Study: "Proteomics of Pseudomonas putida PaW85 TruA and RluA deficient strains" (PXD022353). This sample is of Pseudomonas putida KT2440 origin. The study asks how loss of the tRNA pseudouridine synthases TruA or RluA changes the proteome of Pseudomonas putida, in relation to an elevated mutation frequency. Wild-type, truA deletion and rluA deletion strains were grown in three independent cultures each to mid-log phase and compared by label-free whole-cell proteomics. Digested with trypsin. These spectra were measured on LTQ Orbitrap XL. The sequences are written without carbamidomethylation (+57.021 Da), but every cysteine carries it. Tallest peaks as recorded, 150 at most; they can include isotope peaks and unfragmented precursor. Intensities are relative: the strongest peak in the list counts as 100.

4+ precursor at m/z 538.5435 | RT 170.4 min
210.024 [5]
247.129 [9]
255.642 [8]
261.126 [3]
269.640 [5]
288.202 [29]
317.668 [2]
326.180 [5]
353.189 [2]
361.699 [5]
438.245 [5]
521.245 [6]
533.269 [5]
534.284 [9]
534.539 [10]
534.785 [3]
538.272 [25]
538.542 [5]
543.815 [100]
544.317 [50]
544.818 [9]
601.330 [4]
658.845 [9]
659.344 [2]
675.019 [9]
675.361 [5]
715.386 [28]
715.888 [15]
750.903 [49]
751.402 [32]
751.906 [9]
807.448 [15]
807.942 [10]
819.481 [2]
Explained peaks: y2 288.20, y9^2+ 543.82, y10^2+ 601.33, y11^2+ 658.85, y12^2+ 715.39, y13^2+ 750.90, y14^2+ 807.45, y18^3+ 675.02, b5^2+ 269.64, b6^2+ 326.18, b7^2+ 361.70, b10^2+ 533.27, b5-NH3 521.25, b5-NH3^2+ 261.13, b6-NH3^2+ 317.67, b7-NH3^2+ 353.19, parent-NH3^4+ 534.28, parent^4+ 538.54, parent-NH3^4+ isotope 534.54, parent-NH3^4+ 2nd isotope 534.79, y9^2+ isotope 544.32, y9^2+ 2nd isotope 544.82, y11^2+ isotope 659.34, y12^2+ isotope 715.89, y13^2+ isotope 751.40, y13^2+ 2nd isotope 751.91, y14^2+ isotope 807.94
Peptide: KGNTHLALDDIRESIAELR
Conf.: fairly confident, 90%
Molecular formula: C91H155N29O31 | Monoisotopic mass: 2150.1444 Da | Intensity explained: 88% | Bond coverage: 8 of 18 | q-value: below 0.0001 | From protein: Oligoribonuclease (orn, Q88DC5) | Location: 153-171 | Observed mass: 2150.145 Da | Residues the ladder does not order: G2-H5, I11-E17, L18-R19